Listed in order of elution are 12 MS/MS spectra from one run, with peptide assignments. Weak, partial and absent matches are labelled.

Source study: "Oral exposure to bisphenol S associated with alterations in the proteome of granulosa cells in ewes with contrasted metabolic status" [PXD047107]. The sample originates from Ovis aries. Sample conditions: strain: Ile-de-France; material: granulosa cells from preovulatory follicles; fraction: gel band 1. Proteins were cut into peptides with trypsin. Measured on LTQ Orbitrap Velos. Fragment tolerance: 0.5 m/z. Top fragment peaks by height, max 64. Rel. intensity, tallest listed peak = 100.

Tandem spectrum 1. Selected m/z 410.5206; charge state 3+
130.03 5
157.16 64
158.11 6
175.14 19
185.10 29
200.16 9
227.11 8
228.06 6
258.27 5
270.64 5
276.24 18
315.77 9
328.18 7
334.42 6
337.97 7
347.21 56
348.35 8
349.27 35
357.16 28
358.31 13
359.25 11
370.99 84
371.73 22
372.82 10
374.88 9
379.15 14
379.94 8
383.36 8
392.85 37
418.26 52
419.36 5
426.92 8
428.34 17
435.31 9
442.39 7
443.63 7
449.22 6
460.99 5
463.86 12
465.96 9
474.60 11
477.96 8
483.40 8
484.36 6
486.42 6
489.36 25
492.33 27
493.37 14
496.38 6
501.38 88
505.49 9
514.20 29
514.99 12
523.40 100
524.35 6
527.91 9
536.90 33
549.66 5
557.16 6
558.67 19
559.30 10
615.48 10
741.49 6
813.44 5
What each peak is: 175.14 [y1], 276.24 [y2], 347.21 [y3], 418.26 [y4], 489.36 [y5], 474.60 [y8(2+)], 523.40 [y9(2+)], 558.67 [y10(2+)], 185.10 [b2], 370.99 [b6(2+)], 442.39 [b8(2+)], 477.96 [b9(2+)], 258.27 [y2-H2O], 157.16 [a2 or y1-H2O], 419.36 [y4+i]
Putative peptide: LAPEYEAAATR with a calcium ion in place of two protons (+37.947 Da); the site is not settled [0.90]

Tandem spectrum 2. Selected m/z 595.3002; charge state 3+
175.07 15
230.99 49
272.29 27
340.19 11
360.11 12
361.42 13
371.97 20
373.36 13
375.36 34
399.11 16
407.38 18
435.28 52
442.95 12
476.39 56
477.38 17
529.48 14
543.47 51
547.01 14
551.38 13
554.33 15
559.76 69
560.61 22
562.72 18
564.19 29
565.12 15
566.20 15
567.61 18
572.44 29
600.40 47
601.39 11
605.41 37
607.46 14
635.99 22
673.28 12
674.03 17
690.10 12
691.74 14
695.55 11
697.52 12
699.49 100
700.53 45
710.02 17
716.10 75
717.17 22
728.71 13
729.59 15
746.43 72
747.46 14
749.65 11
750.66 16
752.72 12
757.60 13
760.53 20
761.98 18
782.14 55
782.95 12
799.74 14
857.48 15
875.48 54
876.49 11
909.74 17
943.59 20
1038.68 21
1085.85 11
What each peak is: 175.07 [y1], 272.29 [y2], 435.28 [y3], 746.43 [y5], 875.48 [y6], 543.47 [y8(2+)], 600.40 [b5], 699.49 [b6], 399.11 [b7(2+)], 909.74 [b8], 1038.68 [b9], 554.33 [y4-H2O], 857.48 [y6-H2O], 572.44 [y4 or a5], 601.39 [b5+i], 700.53 [b6+i], 747.46 [y5+i], 876.49 [y6+i]
Putative peptide: TNRVEVPIEC(+71.04)HYPR [0.90]
Precursor error: -2.7 ppm

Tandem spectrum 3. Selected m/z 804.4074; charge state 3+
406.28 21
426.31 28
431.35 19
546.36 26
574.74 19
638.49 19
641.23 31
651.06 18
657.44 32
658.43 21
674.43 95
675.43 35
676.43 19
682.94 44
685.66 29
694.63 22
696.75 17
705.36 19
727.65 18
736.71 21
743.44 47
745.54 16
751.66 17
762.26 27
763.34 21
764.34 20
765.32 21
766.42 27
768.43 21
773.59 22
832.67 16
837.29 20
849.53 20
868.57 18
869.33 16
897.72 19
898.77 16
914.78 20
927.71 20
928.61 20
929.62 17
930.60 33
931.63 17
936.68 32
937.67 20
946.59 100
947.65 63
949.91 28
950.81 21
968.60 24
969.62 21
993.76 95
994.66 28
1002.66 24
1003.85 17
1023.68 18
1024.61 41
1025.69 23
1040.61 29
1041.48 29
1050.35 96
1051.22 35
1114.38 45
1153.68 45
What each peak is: 406.28 [y4], 849.53 [y8], 946.59 [y9], 694.63 [y13(2+)], 868.57 [y16(2+)], 993.76 [y18(2+)], 1050.35 [y19(2+)], 1114.38 [y20(2+)], 743.44 [y20(3+)], 426.31 [b4], 1024.61 [b9], 1153.68 [b10], 947.65 [y9+i], 1025.69 [b9+i]
Putative peptide: AIKISYNPDEPSKPSNIESATK, carrying a sodium ion in place of a proton (+21.982 Da) at an undetermined site [0.90]

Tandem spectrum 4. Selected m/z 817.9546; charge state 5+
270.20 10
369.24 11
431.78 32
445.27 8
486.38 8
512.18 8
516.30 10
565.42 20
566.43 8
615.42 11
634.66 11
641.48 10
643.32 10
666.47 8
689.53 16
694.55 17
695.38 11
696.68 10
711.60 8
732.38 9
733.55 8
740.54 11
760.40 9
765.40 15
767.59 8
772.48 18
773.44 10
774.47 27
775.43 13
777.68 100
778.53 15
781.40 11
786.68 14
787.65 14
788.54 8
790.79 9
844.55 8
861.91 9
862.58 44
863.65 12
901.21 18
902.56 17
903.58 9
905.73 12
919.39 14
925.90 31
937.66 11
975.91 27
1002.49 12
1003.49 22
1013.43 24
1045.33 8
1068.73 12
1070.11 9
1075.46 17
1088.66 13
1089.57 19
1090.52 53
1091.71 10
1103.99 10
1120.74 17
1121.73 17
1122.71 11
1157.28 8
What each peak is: 565.42 [y4], 694.55 [y5], 765.40 [y6], 862.58 [y7], 431.78 [y7(2+)], 486.38 [b5], 615.42 [b6], 844.55 [y7-H2O], 1045.33 [b19-H2O(2+)], 270.20 [b3-H2O or y2-H2O], 566.43 [y4+i], 863.65 [y7+i]
Putative peptide: SVTVVEDDDDEDGDDLLHHHHGSHAGSSSGDPAEYNLR picked at isotope +1 [0.90]

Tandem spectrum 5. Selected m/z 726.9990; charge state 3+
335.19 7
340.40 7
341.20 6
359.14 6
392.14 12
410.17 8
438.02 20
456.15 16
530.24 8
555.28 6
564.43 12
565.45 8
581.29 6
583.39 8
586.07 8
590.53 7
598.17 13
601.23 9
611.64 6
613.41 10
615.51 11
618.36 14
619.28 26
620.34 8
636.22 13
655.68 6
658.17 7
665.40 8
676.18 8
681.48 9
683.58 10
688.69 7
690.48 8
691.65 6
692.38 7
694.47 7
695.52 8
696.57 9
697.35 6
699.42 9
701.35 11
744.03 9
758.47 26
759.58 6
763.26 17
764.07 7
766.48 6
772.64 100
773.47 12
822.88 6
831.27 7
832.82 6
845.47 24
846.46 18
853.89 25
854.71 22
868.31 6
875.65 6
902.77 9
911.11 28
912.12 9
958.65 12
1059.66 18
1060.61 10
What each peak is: 564.43 [y4], 701.35 [y5], 758.47 [y6], 845.47 [y7], 958.65 [y8], 1059.66 [y9], 615.51 [y11(2+)], 744.03 [y14(2+)], 772.64 [y15(2+)], 853.89 [y16(2+)], 911.11 [y17(2+)], 359.14 [b4], 636.22 [b6], 618.36 [b6-H2O], 619.28 [b6-NH3], 620.34 [b6-NH3+i], 759.58 [y6+i], 1060.61 [y9+i]
Putative peptide: GN(+0.98)GENYGGTVAVTISGHTC(+57.02)QR [0.90]
Precursor error: -0.4 ppm

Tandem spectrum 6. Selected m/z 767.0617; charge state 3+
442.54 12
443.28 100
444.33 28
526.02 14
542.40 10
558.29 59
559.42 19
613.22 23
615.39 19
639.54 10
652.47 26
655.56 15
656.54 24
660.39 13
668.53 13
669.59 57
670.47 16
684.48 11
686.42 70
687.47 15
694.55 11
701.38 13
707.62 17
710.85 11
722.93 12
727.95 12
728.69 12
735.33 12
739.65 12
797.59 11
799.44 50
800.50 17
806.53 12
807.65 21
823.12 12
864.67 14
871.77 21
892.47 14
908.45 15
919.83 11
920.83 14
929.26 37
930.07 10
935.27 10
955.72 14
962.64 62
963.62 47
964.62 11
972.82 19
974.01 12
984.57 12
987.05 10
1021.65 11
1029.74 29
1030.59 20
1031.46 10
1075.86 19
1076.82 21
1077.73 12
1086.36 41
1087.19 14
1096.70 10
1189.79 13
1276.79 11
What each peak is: 443.28 [y4], 558.29 [y5], 686.42 [y6], 799.44 [y7], 962.64 [y8], 1189.79 [y10], 1276.79 [y11], 707.62 [y12(2+)], 1029.74 [y18(2+)], 1086.36 [y19(2+)], 442.54 [b4], 656.54 [b6], 613.22 [b11(2+)], 669.59 [b12(2+)], 807.65 [b14(2+)], 871.77 [b15(2+)], 929.26 [b16(2+)], 444.33 [y4+i], 559.42 [y5+i], 687.47 [y6+i], 800.50 [y7+i], 963.62 [y8+i]
Putative peptide: KLISVDTEHSNIYLQN(+0.98)GPNR [0.85] or KLISVDTEHSNIYLQNGPN(+0.98)R [0.10]
The site of the modification is ambiguous.
Precursor error: +1.2 ppm

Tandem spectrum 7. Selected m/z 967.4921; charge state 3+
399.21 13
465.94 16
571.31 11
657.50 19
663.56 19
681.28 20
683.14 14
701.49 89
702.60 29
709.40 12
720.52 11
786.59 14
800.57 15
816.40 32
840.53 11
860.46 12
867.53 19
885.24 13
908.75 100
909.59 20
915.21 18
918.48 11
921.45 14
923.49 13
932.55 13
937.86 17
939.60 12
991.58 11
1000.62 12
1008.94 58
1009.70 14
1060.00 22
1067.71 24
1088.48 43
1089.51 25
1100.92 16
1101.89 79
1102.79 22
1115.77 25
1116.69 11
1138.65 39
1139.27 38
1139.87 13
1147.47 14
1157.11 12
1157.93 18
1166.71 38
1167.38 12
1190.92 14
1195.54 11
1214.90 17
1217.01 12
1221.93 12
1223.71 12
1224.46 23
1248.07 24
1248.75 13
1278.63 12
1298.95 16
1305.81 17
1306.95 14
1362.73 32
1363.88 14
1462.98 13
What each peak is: 701.49 [y6], 816.40 [y7], 1305.81 [y11], 1362.73 [y12], 908.75 [y16(2+)], 1008.94 [y18(2+)], 1101.89 [y19(2+)], 1248.07 [y21(2+)], 885.24 [b7], 720.52 [b12(2+)], 681.28 [b6-H2O], 702.60 [y6+i], 1306.95 [y11+i], 1363.88 [y12+i]
Putative peptide: GTFTYEWTVPKEVGPTYKDPVC(+71.04)LAK [0.35]

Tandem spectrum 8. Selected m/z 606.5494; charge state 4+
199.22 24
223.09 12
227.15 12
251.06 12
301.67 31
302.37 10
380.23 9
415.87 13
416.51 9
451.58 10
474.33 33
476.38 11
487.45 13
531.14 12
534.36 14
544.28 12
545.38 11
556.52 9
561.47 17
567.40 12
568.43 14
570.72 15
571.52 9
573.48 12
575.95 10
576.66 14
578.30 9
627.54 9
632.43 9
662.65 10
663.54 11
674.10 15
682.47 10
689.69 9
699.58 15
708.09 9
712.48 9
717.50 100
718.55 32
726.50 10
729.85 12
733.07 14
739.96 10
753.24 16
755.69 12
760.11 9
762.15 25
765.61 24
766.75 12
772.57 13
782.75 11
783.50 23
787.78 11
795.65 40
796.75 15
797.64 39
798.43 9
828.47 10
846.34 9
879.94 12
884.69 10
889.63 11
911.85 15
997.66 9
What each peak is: 301.67 [y5(2+)], 717.50 [y6], 573.48 [y10(2+)], 682.47 [y12(2+)], 227.15 [b2], 762.15 [b14(2+)], 797.64 [b15(2+)], 199.22 [a2], 718.55 [y6+i]
Putative peptide: ILLQGTPVAEM(+15.99)AEDAIDGERLK with a calcium ion in place of two protons (+37.947 Da); the site is not settled [0.90]

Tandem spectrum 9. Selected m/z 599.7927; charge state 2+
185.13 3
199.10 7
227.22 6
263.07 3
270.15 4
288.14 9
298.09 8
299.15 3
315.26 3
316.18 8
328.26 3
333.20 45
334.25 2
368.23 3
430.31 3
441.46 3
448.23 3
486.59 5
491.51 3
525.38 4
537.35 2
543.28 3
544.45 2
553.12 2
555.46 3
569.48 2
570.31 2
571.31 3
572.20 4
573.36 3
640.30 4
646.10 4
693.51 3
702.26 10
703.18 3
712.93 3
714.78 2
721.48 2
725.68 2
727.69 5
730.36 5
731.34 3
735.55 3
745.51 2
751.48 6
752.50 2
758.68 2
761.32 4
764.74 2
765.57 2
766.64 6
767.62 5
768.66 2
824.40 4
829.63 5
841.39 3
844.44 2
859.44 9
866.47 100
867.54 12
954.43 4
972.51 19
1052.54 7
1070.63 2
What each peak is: 333.20 [y2], 448.23 [y3], 730.36 [y5], 859.44 [y6], 972.51 [y7], 227.22 [b2], 751.48 [b6], 866.47 [b7], 1052.54 [b8], 315.26 [y2-H2O], 841.39 [y6-H2O], 954.43 [y7-H2O], 731.34 [y5+i], 752.50 [b6+i], 867.54 [b7+i]
Putative peptide: LLIEMEDWK with a sodium ion in place of a proton (+21.982 Da) (unlocalised) [0.90]

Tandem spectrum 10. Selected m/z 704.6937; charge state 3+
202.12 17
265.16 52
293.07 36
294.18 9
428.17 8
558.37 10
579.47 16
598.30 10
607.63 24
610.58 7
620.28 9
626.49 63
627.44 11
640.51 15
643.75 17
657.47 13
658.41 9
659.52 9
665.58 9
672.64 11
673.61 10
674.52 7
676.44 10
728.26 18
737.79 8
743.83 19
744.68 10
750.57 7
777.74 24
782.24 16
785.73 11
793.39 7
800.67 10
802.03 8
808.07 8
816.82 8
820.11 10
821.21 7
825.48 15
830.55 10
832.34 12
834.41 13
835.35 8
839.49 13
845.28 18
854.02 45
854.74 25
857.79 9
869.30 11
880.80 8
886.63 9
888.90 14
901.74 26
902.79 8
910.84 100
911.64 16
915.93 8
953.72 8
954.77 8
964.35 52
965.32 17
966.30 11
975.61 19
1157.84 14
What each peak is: none
Putative peptide: unassigned

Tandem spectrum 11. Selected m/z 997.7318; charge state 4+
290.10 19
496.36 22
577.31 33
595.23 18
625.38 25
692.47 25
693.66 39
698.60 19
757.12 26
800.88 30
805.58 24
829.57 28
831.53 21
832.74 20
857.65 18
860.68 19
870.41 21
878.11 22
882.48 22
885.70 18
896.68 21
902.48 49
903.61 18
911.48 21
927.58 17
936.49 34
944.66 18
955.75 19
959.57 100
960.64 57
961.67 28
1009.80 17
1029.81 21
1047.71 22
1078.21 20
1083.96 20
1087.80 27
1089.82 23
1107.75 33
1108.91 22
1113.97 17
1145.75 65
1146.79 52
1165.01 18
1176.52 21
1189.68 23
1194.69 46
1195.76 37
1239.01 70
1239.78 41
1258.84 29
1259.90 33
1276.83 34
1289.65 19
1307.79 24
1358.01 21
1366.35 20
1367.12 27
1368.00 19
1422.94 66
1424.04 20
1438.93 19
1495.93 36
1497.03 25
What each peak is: none
Putative peptide: unknown

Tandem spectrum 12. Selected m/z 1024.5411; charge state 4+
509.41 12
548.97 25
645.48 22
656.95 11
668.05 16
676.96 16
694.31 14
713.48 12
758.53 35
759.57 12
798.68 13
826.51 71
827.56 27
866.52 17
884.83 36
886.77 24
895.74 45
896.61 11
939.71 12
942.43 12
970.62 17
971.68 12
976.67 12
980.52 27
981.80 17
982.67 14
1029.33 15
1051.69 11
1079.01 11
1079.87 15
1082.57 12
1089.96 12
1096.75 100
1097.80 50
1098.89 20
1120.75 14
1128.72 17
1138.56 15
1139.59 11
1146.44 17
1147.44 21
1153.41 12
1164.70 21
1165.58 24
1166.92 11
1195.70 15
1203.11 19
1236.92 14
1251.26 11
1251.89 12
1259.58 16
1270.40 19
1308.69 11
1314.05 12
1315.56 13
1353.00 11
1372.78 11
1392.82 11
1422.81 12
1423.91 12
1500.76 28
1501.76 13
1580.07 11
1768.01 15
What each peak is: 645.48 [y5], 758.53 [y6], 1096.75 [y9], 548.97 [y9(2+)], 656.95 [y11(2+)], 1768.01 [y16], 884.83 [y16(2+)], 970.62 [y18(2+)], 1089.96 [y20(2+)], 1146.44 [y21(2+)], 1259.58 [y23(2+)], 1422.81 [y26(2+)], 1128.72 [y32(3+)], 713.48 [b6], 826.51 [b7], 1051.69 [b10], 1138.56 [b11], 1251.89 [b12], 676.96 [b13(2+)], 1079.01 [b20(2+)], 1164.70 [b22(2+)], 976.67 [b9-H2O], 1120.75 [b11-H2O], 759.57 [y6+i], 827.56 [b7+i], 1097.80 [y9+i], 1139.59 [b11+i]
Putative peptide: ANREELLPAGSITLIILLTDGDPTAGETDPLKIQENVR and a sodium ion in place of a proton (+21.982 Da), position not fixed by the fragments [0.90]